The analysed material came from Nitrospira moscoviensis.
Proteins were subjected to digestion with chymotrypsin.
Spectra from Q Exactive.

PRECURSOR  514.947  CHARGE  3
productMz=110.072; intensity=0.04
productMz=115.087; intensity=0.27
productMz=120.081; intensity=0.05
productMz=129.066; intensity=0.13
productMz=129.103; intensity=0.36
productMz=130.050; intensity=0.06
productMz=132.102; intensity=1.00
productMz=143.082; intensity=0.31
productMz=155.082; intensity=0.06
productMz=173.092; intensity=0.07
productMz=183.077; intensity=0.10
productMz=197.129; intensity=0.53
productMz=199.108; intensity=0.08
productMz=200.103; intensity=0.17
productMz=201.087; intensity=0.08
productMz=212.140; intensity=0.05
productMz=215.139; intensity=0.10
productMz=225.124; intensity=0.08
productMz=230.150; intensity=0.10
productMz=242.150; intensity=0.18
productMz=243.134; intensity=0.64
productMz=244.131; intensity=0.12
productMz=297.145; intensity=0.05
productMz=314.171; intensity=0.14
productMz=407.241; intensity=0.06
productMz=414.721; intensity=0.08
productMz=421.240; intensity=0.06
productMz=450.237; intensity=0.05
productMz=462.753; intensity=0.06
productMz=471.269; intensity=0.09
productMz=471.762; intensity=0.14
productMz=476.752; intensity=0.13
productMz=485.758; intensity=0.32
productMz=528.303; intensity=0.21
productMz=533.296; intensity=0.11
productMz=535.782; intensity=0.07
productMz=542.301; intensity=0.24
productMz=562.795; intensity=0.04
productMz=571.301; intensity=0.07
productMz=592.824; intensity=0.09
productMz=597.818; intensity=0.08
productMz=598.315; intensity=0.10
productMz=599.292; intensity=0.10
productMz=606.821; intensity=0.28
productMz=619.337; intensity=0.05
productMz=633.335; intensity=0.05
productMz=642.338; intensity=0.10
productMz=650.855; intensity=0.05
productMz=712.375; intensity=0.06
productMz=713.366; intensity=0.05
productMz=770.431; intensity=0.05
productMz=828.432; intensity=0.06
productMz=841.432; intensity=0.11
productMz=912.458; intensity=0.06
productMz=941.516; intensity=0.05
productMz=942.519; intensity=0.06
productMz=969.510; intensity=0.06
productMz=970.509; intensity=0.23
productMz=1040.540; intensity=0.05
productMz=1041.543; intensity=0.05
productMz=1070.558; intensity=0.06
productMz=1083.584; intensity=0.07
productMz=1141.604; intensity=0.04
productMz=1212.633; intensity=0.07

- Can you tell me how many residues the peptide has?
  The peptide has 14 residues.

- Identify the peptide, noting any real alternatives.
  AATKQRNAELEAQL [0.99]

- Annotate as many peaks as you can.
  132.10 is y1, 243.13 is y2-NH3, 485.76 is b9^2, 143.08 is b2, 606.82 is b11^2, 115.09 is a2, 542.30 is b10^2, 970.51 is b9, 242.15 is y2-H2O, 200.10 is int AQ, 314.17 is y3-NH3, 476.75 is b9-H2O^2, 244.13 is b3, 533.30 is b10-H2O^2, 642.34 is b12^2, 230.15 is int TK, 183.08 is int AE-H2O, 598.32 is b11-NH3^2, 597.82 is b11-H2O^2, 201.09 is int AE, 173.09 is int AT, 1083.58 is b10, 1212.63 is b11, 421.24 is b8^2, 942.52 is a9, 155.08 is int AT-H2O, 633.34 is b12-H2O^2, 212.14 is int TK-H2O, 770.43 is b7

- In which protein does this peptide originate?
  Putative Outer membrane protein, OmpA/MotB family (NITMOv2_0198, A0A0K2G6R5), residues 166 to 179.

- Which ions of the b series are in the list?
  b2, b3, b7, b8, b9, b10, b11 and b12.